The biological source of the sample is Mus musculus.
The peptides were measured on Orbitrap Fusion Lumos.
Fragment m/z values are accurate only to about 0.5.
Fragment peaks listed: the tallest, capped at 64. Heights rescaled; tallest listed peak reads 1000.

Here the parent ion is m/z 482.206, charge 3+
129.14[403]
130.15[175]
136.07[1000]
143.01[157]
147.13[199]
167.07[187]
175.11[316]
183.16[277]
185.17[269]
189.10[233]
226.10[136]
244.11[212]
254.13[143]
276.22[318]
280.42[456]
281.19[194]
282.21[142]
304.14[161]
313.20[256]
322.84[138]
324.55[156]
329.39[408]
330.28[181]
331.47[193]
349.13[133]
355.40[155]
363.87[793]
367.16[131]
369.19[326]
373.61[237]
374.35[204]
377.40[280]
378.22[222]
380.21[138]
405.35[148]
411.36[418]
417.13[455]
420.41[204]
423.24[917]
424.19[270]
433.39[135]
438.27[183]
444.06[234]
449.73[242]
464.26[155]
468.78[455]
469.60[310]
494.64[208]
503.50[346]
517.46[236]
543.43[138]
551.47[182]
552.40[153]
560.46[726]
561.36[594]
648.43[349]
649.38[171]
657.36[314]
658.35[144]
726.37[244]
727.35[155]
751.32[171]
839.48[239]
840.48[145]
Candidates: {"KDS[Phospho]PIS[Phospho]PHFTR": "99%"}
Chemical formula: C57H91N17O23P2 | Monoisotopic mass: 1443.5949 Da | Intensity explained: 34% | Species: Mus musculus | Neutral mass: 1443.596 Da | Order not fixed by the main ion series: K1-D2, S3-S6
Matched peaks: 175.11 [y1+], 244.11 [b2+], 276.22 [y2+], 329.39 [y5++], 363.87 [y6-H3PO4++], 420.41 [y7-H3PO4++], 423.24 [y3+], 424.19 [y3+ iso1], 449.73 [precursor-H3PO4+++], 468.78 [y8-H3PO4++ or y7++], 560.46 [y4+], 657.36 [y5+], 658.35 [y5+ iso1], 726.37 [y6-H3PO4+], 839.48 [y7-H3PO4+], 840.48 [y7-H3PO4+ iso1]